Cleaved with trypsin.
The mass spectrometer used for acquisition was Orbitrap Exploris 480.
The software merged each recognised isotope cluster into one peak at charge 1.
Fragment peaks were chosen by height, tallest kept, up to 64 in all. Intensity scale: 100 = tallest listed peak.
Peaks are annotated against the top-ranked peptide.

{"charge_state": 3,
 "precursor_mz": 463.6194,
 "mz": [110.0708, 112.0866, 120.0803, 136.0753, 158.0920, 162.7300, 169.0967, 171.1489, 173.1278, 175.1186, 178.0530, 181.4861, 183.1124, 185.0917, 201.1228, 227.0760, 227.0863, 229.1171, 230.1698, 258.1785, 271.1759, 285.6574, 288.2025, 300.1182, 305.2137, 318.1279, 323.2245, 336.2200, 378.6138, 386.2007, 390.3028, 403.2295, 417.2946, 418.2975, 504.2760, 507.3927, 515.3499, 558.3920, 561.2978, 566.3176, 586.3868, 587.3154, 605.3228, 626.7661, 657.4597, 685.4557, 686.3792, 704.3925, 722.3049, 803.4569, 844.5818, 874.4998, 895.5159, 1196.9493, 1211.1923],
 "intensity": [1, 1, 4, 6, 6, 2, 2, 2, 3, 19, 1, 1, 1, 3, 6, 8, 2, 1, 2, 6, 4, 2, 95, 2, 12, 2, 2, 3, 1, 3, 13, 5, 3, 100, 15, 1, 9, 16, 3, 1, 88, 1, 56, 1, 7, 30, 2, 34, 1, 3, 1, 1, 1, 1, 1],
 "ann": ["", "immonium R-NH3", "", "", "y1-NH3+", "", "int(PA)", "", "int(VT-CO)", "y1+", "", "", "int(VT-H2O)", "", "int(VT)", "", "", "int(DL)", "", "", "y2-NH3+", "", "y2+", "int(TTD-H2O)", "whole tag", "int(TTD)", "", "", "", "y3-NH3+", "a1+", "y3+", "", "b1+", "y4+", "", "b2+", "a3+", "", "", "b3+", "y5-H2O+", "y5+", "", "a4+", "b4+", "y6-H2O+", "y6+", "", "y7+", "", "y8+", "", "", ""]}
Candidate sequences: {"(tmtpro)-LPAVVTTDLR": "99%"}
Mods: a TMTpro tag on the N-terminus
Precursor mass error: +0.3 ppm
Explained intensity: 90%
Bonds covered: 9 of 9
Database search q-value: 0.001
Measured neutral mass: 1387.836 Da
Stretches of unproven order: none